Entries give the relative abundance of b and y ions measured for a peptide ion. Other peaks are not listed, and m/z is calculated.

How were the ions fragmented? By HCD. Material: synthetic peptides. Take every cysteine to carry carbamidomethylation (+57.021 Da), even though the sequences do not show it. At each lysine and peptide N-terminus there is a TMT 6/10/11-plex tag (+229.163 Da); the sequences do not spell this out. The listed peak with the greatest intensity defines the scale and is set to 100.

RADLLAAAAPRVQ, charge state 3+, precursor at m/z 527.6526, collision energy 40
    147.076 -> I=3 y1
    193.639 -> I=2 b1²⁺
    229.158 -> I=1 b2²⁺
    246.145 -> I=2 y2
    250.153 -> I=2 y4²⁺
    286.671 -> I=100 b3²⁺
    343.213 -> I=14 b4²⁺
    399.755 -> I=17 b5²⁺
    435.274 -> I=18 b6²⁺
    470.793 -> I=15 b7²⁺
    499.299 -> I=15 y4
    506.311 -> I=12 b8²⁺
    541.830 -> I=6 b9²⁺
    570.336 -> I=9 y5
    572.335 -> I=8 b3
    641.373 -> I=13 y6
    685.419 -> I=5 b4
    712.410 -> I=14 y7
    783.447 -> I=14 y8
    798.503 -> I=3 b5
    869.541 -> I=2 b6
    896.531 -> I=3 y9
    940.578 -> I=2 b7
    1009.615 -> I=5 y10
    1011.615 -> I=2 b8
    1082.652 -> I=1 b9

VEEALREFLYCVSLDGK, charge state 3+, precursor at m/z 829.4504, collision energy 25
    329.239 -> I=6 b1
    376.276 -> I=5 y1
    433.297 -> I=74 y2
    458.281 -> I=6 b2
    528.798 -> I=3 b7²⁺
    548.324 -> I=23 y3
    585.805 -> I=3 y8²⁺
    587.324 -> I=5 b3
    658.874 -> I=6 b9²⁺
    661.408 -> I=10 y4
    740.406 -> I=11 b10²⁺
    748.440 -> I=29 y5
    820.421 -> I=20 b11²⁺
    869.955 -> I=36 b12²⁺
    913.471 -> I=18 b13²⁺
    950.514 -> I=9 y14²⁺
    970.013 -> I=15 b14²⁺
    1007.539 -> I=8 y7
    1015.035 -> I=7 y15²⁺
    1027.527 -> I=100 b15²⁺
    1056.038 -> I=4 b16²⁺
    1079.556 -> I=10 y16²⁺
    1170.603 -> I=4 y8

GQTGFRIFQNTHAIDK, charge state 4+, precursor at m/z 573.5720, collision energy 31
    376.276 -> I=35 y1
    406.745 -> I=18 y5²⁺
    491.303 -> I=59 y2
    539.621 -> I=53 b12³⁺
    563.300 -> I=53 b13³⁺
    568.824 -> I=12 b8²⁺
    600.995 -> I=12 b14³⁺
    604.387 -> I=82 y3
    632.854 -> I=18 b9²⁺
    639.337 -> I=12 b15³⁺
    675.424 -> I=76 y4
    689.875 -> I=35 b10²⁺
    740.399 -> I=100 b11²⁺
    808.928 -> I=12 b12²⁺
    812.483 -> I=6 y5

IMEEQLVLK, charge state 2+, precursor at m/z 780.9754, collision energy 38
    343.254 -> I=52 b1
    376.276 -> I=100 y1
    474.295 -> I=14 b2
    489.360 -> I=46 y2
    588.428 -> I=19 y3
    603.337 -> I=18 b3
    701.512 -> I=15 y4
    732.380 -> I=17 b4
    829.571 -> I=8 y5
    860.439 -> I=33 b5
    958.613 -> I=8 y6
    973.523 -> I=36 b6
    1072.591 -> I=26 b7
    1185.675 -> I=16 b8
    1218.697 -> I=9 y8

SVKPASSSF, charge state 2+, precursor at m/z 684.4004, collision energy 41
    166.086 -> I=21 y1
    253.118 -> I=22 y2
    317.202 -> I=93 b1
    416.271 -> I=100 b2
    435.794 -> I=10 b4²⁺
    471.313 -> I=59 b5²⁺
    514.829 -> I=62 b6²⁺
    558.345 -> I=49 b7²⁺
    595.272 -> I=57 y6
    601.861 -> I=28 b8²⁺
    773.529 -> I=38 b3
    941.618 -> I=5 b5
    952.530 -> I=50 y7
    1028.651 -> I=4 b6
    1051.599 -> I=17 y8

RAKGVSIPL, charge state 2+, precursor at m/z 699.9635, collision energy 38
    229.155 -> I=100 y2
    342.239 -> I=2 y3
    386.271 -> I=6 b1
    436.298 -> I=4 b4²⁺
    457.308 -> I=1 b2
    485.832 -> I=9 b5²⁺
    529.348 -> I=78 b6²⁺
    585.890 -> I=63 b7²⁺
    634.416 -> I=11 b8²⁺
    970.656 -> I=2 b5
    1013.656 -> I=4 y8
    1057.688 -> I=14 b6
    1170.772 -> I=19 b7

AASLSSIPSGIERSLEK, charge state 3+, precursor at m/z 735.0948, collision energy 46
    301.207 -> I=77 b1
    372.244 -> I=60 b2
    376.276 -> I=39 y1
    459.276 -> I=100 b3
    505.318 -> I=19 y2
    572.361 -> I=46 b4
    618.402 -> I=10 y3
    659.393 -> I=54 b5
    672.888 -> I=2 y10²⁺
    705.434 -> I=18 y4
    746.425 -> I=35 b6
    859.509 -> I=7 b7
    861.536 -> I=4 y5
    956.561 -> I=2 b8
    1100.615 -> I=3 b10
    1247.716 -> I=2 y9
    1344.768 -> I=9 y10

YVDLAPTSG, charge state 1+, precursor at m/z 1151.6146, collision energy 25
    361.172 -> I=5 y4
    393.234 -> I=6 b1
    432.209 -> I=2 y5
    492.302 -> I=9 b2
    607.329 -> I=31 b3
    720.413 -> I=35 b4
    791.450 -> I=100 b5
    888.503 -> I=2 b6
    989.551 -> I=3 b7
    1076.583 -> I=4 b8